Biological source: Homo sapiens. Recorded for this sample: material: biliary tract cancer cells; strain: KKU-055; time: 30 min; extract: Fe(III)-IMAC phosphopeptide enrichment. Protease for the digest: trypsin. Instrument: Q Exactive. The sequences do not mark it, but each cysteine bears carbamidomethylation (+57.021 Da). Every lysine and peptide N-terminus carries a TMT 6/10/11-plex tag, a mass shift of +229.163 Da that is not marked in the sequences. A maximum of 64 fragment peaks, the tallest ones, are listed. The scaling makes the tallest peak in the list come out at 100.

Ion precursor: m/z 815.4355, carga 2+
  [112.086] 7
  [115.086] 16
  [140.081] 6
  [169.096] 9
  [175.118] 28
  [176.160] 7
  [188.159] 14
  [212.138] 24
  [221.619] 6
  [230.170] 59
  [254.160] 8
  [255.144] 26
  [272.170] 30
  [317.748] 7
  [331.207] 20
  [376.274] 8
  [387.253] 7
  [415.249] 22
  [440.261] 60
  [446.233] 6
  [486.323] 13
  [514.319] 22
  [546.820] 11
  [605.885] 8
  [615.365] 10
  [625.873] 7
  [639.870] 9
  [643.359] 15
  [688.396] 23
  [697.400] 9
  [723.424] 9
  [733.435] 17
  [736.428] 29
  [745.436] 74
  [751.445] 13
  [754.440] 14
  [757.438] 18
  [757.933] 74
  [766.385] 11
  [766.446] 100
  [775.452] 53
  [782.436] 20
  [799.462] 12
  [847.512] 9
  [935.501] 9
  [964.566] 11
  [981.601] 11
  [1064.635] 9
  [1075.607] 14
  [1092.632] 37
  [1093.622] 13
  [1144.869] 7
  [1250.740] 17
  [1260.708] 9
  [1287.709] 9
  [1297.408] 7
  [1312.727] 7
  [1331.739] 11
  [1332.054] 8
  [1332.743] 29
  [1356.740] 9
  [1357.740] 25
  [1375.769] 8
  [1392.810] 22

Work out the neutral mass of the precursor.
The m/z less the proton mass (1.00728), all multiplied by 2, is 1628.856 Da.

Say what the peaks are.
- 175.118: y1 +R
- 272.170: y2 +P
- 440.261: y4 +PA
- 415.249: b3 +GGA
- 514.319: b4 +V
- 643.359: b5 +E
- 799.462: b6 +R
- 254.160: y2-H2O
- 255.144: y2-NH3
- 733.435: y7-H3PO4
- 782.436: b6-NH3
- 1092.632: b9-H3PO4
- 546.820: b9-H3PO4^2
- 1260.708: b11-H3PO4
- 387.253: a3
- 486.323: a4
- 615.365: a5
- 766.446: prec-H3PO4^2
- 112.086: imm(R-NH3)
- 230.170: whole tag

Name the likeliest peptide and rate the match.
GGAVERPLT[+79.9663]PAPR, 0.99